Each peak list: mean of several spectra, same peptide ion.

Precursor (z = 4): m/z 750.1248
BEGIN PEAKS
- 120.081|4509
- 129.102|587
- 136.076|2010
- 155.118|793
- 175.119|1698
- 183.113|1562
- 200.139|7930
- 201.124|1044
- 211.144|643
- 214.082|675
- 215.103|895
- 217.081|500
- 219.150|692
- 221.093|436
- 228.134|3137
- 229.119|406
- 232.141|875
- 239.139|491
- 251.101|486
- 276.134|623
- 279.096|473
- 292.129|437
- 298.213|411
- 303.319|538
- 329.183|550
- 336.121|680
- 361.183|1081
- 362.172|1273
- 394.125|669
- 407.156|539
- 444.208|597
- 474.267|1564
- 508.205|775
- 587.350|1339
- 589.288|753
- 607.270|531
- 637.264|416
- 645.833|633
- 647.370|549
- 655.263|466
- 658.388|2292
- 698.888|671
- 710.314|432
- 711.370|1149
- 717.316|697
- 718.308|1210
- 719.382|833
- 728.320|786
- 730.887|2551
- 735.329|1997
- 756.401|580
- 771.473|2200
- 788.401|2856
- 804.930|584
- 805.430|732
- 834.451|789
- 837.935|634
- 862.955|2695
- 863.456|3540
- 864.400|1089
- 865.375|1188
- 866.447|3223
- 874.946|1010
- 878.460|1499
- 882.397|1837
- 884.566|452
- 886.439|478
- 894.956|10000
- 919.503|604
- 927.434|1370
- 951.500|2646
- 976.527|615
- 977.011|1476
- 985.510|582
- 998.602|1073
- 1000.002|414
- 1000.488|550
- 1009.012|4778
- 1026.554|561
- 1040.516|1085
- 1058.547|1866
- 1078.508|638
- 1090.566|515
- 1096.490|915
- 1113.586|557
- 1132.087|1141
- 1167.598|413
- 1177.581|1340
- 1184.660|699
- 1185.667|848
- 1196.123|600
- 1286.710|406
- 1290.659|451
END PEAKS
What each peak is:
* 120.081 = imm. F
* 136.076 = imm. Y
* 175.119 = y1
* 200.139 = a2
* 201.124 = DL-CO internal
* 215.103 = VD internal
* 217.081 = TD internal
* 221.093 = YG internal
* 228.134 = b2
* 229.119 = DL internal
* 251.101 = DY-CO internal
* 276.134 = y6^3
* 279.096 = DY internal
* 292.129 = YGA internal
* 329.183 = b3
* 336.121 = DYG internal
* 362.172 = FVD internal
* 407.156 = DYGA internal
* 444.208 = b4
* 589.288 = y9^2
* 607.270 = b5
* 645.833 = y10^2
* 647.370 = y5-CH4SO
* 698.888 = y12-CH4SO^2
* 717.316 = b7-H2O
* 718.308 = b7-NH3
* 730.887 = y12^2
* 735.329 = b7
* 756.401 = y13-CH4SO^2
* 788.401 = y13^2
* 834.451 = y15-CH4SO^2
* 837.935 = y14^2
* 862.955 = y16-CH4SO^2
* 863.456 = y16-CH4SO^2 M+1
* 865.375 = b8-NH3
* 866.447 = y15^2
* 882.397 = b8
* 886.439 = y16-NH3^2
* 894.956 = y16^2
* 919.503 = y17-CH4SO^2
* 927.434 = y7
* 951.500 = y17^2
* 976.527 = y8-CH4SO
* 977.011 = y18-CH4SO^2
* 1000.002 = y18-H2O^2
* 1000.488 = y18-NH3^2
* 1009.012 = y18^2
* 1026.554 = y19-CH4SO^2
* 1040.516 = y8
* 1058.547 = y19^2
* 1096.490 = b10
* 1113.586 = y9-CH4SO
* 1132.087 = y20^2
* 1167.598 = y21^2
* 1177.581 = y9
* 1290.659 = y10
First choice: NLTDYGAFVDLGGVDGLLHITDM[+15.9949]AW[+3.9949]KR, 99%
Theoretical neutral mass: 2996.4702 Da | Bond coverage: 20 of 26 | Protein match: Small ribosomal subunit protein bS1 (rpsA, P0AG67) | Location: 201-227 | Order not shown by the fragments: N1-L2, G16-L17, D22-K26

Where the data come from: Source organism: Escherichia coli. Peptides were fragmented with HCD.